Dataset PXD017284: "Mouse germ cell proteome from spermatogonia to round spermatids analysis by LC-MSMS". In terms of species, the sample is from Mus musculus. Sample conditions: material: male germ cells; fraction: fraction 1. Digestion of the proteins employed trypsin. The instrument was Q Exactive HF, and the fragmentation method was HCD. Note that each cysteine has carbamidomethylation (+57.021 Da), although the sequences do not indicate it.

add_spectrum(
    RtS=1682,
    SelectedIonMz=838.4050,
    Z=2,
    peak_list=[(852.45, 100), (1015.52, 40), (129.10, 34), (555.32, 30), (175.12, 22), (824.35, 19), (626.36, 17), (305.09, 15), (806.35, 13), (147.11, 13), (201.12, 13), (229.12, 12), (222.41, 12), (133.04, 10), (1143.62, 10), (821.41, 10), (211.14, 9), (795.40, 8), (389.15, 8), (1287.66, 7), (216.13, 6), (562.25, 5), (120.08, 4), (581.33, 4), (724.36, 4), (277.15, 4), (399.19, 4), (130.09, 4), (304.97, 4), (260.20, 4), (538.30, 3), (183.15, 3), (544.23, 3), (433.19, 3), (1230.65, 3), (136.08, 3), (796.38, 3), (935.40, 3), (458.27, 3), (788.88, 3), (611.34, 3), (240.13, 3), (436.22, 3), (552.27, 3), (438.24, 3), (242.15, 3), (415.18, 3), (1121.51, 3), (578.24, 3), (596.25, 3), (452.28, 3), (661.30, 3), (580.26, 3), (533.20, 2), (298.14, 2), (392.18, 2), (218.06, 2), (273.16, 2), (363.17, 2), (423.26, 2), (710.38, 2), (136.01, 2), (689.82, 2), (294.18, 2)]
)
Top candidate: VECGSKYPEAPPSVR, 0.99
Modified residues: only the fixed ones
Formula: C72H114N20O24S
Theoretical neutral mass: 1674.8036 Da
Mass error: -4.8 ppm
Share of listed intensity explained: 65%
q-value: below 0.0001
Source protein: Ubiquitin-conjugating enzyme E2 variant 2 (Ube2v2, Q9D2M8)
Residues the ladder does not order: P8-E9, P12-V14
Fragment matches: immonium C(cam) at 133.04, immonium Y at 136.08, y1 at 175.12, a2 at 201.12, internal SK at 216.13, internal CG at 218.06, b2 at 229.12, internal GSK at 273.16, internal PEA at 298.14, b3 at 389.15, internal CGSK at 433.19, internal GSKY at 436.22, y4 at 458.27, b5 at 533.20, y5-NH3 at 538.30, y5 at 555.32, y6 at 626.36, b6 at 661.30, y13^2 at 724.36, y14^2 at 788.88, b7-H2O at 806.35, b7 at 824.35, y8 at 852.45, y9 at 1015.52, b10 at 1121.51, y10 at 1143.62, y11 at 1230.65, y12 at 1287.66